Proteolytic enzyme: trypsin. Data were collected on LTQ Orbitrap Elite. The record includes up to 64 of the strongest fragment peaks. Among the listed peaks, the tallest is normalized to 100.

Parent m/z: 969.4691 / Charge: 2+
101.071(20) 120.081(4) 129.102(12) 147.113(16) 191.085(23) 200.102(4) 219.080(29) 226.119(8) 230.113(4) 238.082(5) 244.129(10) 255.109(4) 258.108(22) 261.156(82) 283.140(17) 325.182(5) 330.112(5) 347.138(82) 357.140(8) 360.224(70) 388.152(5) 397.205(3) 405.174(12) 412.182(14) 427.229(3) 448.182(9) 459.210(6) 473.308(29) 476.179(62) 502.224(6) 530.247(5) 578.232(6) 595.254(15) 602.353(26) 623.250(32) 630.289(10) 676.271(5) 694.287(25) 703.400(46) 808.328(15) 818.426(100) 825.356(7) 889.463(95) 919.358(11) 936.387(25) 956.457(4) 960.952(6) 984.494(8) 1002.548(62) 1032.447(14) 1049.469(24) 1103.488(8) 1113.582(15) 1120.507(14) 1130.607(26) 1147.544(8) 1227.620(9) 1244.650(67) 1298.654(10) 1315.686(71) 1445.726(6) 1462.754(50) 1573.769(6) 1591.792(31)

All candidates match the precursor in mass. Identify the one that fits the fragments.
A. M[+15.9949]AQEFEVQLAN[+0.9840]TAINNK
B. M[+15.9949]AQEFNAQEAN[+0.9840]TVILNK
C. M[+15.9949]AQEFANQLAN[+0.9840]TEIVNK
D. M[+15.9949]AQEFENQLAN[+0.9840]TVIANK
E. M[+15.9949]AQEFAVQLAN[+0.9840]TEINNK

Answer: C
Match counts for b and y ions: 9 for A, 13 for B, 23 for C, 9 for D and 11 for E.

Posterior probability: 99%
Annotation:
| m/z | ion |
|---|---|
| 147.113 | y(1) |
| 261.156 | y(2) |
| 360.224 | y(3) |
| 473.308 | y(4) |
| 602.353 | y(5) |
| 703.400 | y(6) |
| 818.426 | y(7) |
| 889.463 | y(8) |
| 1002.548 | y(9) |
| 1130.607 | y(10) |
| 1244.650 | y(11) |
| 1315.686 | y(12) |
| 1462.754 | y(13) |
| 1591.792 | y(14) |
| 219.080 | b(2) |
| 347.138 | b(3) |
| 476.179 | b(4) |
| 623.250 | b(5) |
| 694.287 | b(6) |
| 808.328 | b(7) |
| 936.387 | b(8) |
| 1049.469 | b(9) |
| 1120.507 | b(10) |
| 129.102 | y(1)-H2O |
| 244.129 | y(2)-NH3 |
| 1113.582 | y(10)-NH3 |
| 1227.620 | y(11)-NH3 |
| 1298.654 | y(12)-NH3 |
| 1445.726 | y(13)-NH3 |
| 283.140 | b(3)-CH4SO |
| 330.112 | b(3)-NH3 |
| 412.182 | b(4)-CH4SO |
| 630.289 | b(6)-CH4SO |
| 676.271 | b(6)-H2O |
| 919.358 | b(8)-NH3 |
| 1032.447 | b(9)-NH3 |
| 1103.488 | b(10)-NH3 |
| 191.085 | a(2) |
| 448.182 | a(4) |
| 595.254 | a(5) |
| 960.952 | parent-NH3++ |
| 200.102 | internal AQ |
| 230.113 | internal QE-CO |
| 258.108 | internal QE |
| 405.174 | internal QEF |
| 427.229 | internal ANQL |
| 459.210 | internal N[+0.9840]TEI |
| 101.071 | imm Q |
| 120.081 | imm F |